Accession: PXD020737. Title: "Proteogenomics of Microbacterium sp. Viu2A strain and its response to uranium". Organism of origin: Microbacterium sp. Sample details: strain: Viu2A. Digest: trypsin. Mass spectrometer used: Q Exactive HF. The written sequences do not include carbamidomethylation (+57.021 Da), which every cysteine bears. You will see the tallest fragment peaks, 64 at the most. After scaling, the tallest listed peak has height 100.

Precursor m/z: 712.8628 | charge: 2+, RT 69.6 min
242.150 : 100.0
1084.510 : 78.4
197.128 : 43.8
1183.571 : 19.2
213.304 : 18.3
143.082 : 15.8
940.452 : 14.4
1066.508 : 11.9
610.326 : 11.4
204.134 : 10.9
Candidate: AAVVGSGSWGTTFGK
ID confidence: very likely, 90%
Mods: none
Theoretical neutral mass: 1423.7096 Da
Precursor error: +1.0 ppm
Protein: Glycerol-3-phosphate dehydrogenase [NAD(P)+] (gpsA, A0AAJ5SL08)
Observed mass: 1423.711 Da
Order not shown by the fragments: G5-S6, G7-W9, G10-F13, G14-K15
Interpreted peaks:
* 204.134 = y2
* 610.326 = y6
* 940.452 = y9
* 1084.510 = y11
* 1183.571 = y12
* 143.082 = b2
* 242.150 = b3
* 1066.508 = y11-18